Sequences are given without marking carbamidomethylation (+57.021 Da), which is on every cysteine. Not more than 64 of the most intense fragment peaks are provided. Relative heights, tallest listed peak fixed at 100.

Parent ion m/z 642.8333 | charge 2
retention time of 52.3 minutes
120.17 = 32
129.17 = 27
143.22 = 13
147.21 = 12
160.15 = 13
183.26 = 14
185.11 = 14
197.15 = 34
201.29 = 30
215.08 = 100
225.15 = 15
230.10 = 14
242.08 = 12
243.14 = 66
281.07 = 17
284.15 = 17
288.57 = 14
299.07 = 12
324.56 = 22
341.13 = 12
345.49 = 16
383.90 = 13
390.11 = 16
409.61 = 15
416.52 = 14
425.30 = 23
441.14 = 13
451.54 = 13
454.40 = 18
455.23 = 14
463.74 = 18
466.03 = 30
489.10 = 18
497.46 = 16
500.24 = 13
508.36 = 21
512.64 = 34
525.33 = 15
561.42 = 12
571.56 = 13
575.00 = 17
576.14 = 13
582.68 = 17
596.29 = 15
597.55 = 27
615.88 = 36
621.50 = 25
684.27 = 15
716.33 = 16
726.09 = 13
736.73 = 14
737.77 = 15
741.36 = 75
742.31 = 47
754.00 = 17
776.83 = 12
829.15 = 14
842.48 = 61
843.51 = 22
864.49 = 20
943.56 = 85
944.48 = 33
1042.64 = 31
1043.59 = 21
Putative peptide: EIVTTGAFQYR, probability 99%
Modified residues: none | Theoretical neutral mass: 1283.6510 Da | Mass error: +0.8 ppm | Order taken from the database: E1-I2, A7-F8, Q9-R11
Peak labels: a2 = 215.08, y8 = 943.56, y6 = 741.36, b2 = 243.14, y7 = 842.48, y6+i = 742.31, y8+i = 944.48, immonium F = 120.17, y9 = 1042.64, y3 = 466.03, b4-H2O = 425.30, y7+i = 843.51, y9+i = 1043.59, y4-NH3 = 596.29, b2-H2O = 225.15, y5 = 684.27

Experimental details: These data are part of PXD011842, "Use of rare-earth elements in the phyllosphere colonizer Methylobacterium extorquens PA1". Biological source: Methylorubrum extorquens PA1. Recorded for this sample: strain: PA1; material: bacterial cells. The digestion used trypsin. For these measurements the instrument was Orbitrap Fusion and fragmentation was done by HCD. Fragment masses are of low resolution, good to about 0.5 m/z.